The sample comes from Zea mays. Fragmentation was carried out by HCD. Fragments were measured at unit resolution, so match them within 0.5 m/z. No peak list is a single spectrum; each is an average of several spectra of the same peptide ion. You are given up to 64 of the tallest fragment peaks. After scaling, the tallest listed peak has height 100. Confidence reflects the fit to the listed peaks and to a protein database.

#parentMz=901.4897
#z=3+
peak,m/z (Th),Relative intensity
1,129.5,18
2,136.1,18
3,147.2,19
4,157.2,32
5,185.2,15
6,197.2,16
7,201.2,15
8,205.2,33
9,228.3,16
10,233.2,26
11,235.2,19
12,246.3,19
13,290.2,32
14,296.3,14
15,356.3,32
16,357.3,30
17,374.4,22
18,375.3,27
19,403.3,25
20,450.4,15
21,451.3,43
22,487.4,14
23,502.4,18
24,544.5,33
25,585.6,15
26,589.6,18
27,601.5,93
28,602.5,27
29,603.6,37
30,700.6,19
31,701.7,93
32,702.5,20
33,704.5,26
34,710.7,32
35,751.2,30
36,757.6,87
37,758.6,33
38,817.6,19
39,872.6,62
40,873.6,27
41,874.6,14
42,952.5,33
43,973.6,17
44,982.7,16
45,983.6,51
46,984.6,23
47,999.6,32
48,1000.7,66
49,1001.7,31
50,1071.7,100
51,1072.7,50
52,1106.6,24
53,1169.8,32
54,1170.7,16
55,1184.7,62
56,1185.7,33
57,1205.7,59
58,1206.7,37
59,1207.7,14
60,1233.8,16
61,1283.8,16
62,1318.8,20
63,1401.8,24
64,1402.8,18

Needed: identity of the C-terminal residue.
Residue: lysine (K).

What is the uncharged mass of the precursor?
That works out to 2701.447 Da: (m/z − 1.00728) × 3.

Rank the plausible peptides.
- TMGIVPHTDPGVLTVLAQDGVGGLQVK (confidence 0.99)

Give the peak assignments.
147.2 → y1
205.2 → a2
228.3 → y2-H2O
233.2 → b2
246.3 → y2
290.2 → b3
356.3 → y3-H2O
374.4 → y3
375.3 → a4
403.3 → b4
487.4 → y4
502.4 → b5
544.5 → y5
601.5 → y6
602.5 → y6 13C
603.6 → b12^2
700.6 → y7
710.7 → b14^2
751.2 → b15-H2O^2
757.6 → y8
758.6 → y8 13C
872.6 → y9
873.6 → y9 13C
952.5 → b9
973.6 → b19^2
982.7 → y10-H2O
983.6 → y10-NH3 or y20^2
1000.7 → y10
1001.7 → y10 13C
1071.7 → y11
1072.7 → y11 13C
1106.6 → b11
1184.7 → y12
1185.7 → y12 13C
1205.7 → b12
1206.7 → b12 13C
1283.8 → y13
1318.8 → b13
1401.8 → b14-H2O
1402.8 → b14-H2O 13C

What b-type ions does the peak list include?
b2, b3, b4, b5, b9, b11, b12, b13, b14 and b19.

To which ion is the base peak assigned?
The identity of the m/z 1071.7 peak is y11: the last 11 residues (AQDGVGGLQVK), charge 1+.